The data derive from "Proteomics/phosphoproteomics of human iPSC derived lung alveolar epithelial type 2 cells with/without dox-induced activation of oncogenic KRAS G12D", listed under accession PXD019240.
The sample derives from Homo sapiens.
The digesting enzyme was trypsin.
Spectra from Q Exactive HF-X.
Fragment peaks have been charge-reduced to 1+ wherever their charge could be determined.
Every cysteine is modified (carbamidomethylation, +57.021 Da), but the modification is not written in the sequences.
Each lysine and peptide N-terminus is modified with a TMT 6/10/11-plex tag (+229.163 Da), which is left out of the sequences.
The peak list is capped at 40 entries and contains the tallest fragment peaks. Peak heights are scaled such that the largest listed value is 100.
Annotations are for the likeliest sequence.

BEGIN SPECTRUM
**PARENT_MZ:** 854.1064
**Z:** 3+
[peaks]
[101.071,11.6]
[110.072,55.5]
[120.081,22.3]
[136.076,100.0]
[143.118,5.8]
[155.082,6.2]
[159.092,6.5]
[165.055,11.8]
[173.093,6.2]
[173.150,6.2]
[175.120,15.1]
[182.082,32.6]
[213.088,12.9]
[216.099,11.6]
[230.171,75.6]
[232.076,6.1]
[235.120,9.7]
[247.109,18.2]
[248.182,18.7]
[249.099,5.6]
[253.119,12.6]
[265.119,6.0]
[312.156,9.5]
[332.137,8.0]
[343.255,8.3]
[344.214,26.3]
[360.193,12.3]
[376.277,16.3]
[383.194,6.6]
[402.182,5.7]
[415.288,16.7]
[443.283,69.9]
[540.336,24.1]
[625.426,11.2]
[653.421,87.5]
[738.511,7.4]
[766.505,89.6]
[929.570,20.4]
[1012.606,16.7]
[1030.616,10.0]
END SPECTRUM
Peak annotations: y1 182.082; y2 253.119; b1 344.214; b2 443.283; b3 540.336; b4 653.421; b5 766.505; b6 929.570; b7 1030.616; b7-H2O 1012.606; a2 415.288; a4 625.426; a5 738.511; int TA-H2O 155.082; int TA 173.093; int PD 213.088; int SQ 216.099; int AC 232.076; int HP 235.120; int YT-H2O 247.109; int YT 265.119; int PDV 312.156; int PDVA 383.194; int CLQ 402.182; Q immonium 101.071; H immonium 110.072; Y immonium 136.076; whole tag 230.171
Sequences that fit:
- NVPILYTASQACLQHPDVAAY, 90%
PTMs: only the fixed ones | Chemical formula: C112[13C]4H179N28[15N]O34S | Theoretical neutral mass: 2559.2994 Da | Bonds covered: 9 of 20 | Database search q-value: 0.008 | Organism: Homo sapiens